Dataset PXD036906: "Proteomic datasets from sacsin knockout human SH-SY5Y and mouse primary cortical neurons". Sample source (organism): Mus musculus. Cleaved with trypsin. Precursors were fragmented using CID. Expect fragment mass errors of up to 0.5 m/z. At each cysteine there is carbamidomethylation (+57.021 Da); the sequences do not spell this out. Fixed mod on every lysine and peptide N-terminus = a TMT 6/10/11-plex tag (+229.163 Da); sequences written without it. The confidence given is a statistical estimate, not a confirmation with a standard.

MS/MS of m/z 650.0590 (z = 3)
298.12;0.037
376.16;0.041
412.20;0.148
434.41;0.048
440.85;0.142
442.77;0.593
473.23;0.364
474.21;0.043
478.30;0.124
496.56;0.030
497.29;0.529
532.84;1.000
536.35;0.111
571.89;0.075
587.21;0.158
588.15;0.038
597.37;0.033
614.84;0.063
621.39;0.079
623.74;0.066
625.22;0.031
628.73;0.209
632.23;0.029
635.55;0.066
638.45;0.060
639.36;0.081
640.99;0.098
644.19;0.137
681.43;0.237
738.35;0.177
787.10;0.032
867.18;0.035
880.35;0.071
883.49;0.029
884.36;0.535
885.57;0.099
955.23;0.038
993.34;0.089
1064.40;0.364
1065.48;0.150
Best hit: NVAPVGILAPEANPK
Match confidence: high, 99%
PTMs: only the fixed ones
Monoisotopic mass: 1947.1559 Da
Backbone bonds with an ion: 6 of 14
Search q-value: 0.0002
From protein: Transcription factor 20 (Tcf20, Q9EPQ8)
Protein positions: 1524-1538
Order taken from the database: N1-I7, P10-A12
Peak assignments:
298.12;0.037 "n/a"
376.16;0.041 "y1+"
412.20;0.148 "n/a"
434.41;0.048 "n/a"
440.85;0.142 "b7++"
442.77;0.593 "y6++"
473.23;0.364 "y2+"
474.21;0.043 "y2+ isotope"
478.30;0.124 "y7++"
496.56;0.030 "n/a"
497.29;0.529 "b8++"
532.84;1.000 "b9++"
536.35;0.111 "n/a"
571.89;0.075 "n/a"
587.21;0.158 "y3+"
588.15;0.038 "y3+ isotope"
597.37;0.033 "n/a"
614.84;0.063 "n/a"
621.39;0.079 "n/a"
623.74;0.066 "n/a"
625.22;0.031 "n/a"
628.73;0.209 "n/a"
632.23;0.029 "n/a"
635.55;0.066 "n/a"
638.45;0.060 "n/a"
639.36;0.081 "n/a"
640.99;0.098 "n/a"
644.19;0.137 "parent-H2O+++"
681.43;0.237 "b12++"
738.35;0.177 "b13++"
787.10;0.032 "n/a"
867.18;0.035 "n/a"
880.35;0.071 "b7+"
883.49;0.029 "n/a"
884.36;0.535 "y6+"
885.57;0.099 "n/a"
955.23;0.038 "n/a"
993.34;0.089 "b8+"
1064.40;0.364 "b9+"
1065.48;0.150 "b9+ isotope"